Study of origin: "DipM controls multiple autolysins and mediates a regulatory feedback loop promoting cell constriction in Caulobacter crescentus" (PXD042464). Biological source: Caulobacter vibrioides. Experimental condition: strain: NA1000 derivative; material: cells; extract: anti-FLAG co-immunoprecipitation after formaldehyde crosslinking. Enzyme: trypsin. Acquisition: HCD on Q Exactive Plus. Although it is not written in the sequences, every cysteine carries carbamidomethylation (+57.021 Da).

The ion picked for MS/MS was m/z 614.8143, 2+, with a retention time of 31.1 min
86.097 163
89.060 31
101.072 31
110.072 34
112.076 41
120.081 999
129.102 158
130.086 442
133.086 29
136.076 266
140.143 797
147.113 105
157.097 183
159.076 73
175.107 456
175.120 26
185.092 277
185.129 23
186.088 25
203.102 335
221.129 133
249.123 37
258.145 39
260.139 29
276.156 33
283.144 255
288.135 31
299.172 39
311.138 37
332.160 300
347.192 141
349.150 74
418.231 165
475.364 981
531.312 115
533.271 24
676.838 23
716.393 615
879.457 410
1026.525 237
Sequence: TTFYGQLAAEK
Certainty: 0.99
Modifications: none; Calculated mass: 1227.6136 Da; Error: +0.4 ppm; Intensity explained: 72%; Backbone bonds with an ion: 8 of 10; Protein match: Soluble lytic murein transglycosylase SdpA (sdpA, A0A0H3C7P1); Position in protein: 408-418; Protein's organism: Caulobacter vibrioides; Cleavage: one end was not made by the enzyme; Residues the ladder does not order: G5-Q6
Fragment matches: 86.097 is imm. L/I, 101.072 is imm. Q, 120.081 is imm. F, 129.102 is y(1)-H2O, 130.086 is y(1)-NH3, 136.076 is imm. Y, 147.113 is y(1), 175.107 is a(2), 185.092 is b(2)-H2O, 185.129 is internal LA, 186.088 is internal GQ, 203.102 is b(2), 221.129 is internal TF-CO, 249.123 is internal TF, 258.145 is y(2)-H2O, 276.156 is y(2), 283.144 is internal FY-CO, 299.172 is internal GQL, 311.138 is internal FY, 332.160 is b(3)-H2O, 347.192 is y(3), 349.150 is internal YGQ, 418.231 is y(4), 531.312 is y(5), 716.393 is y(7), 879.457 is y(8), 1026.525 is y(9)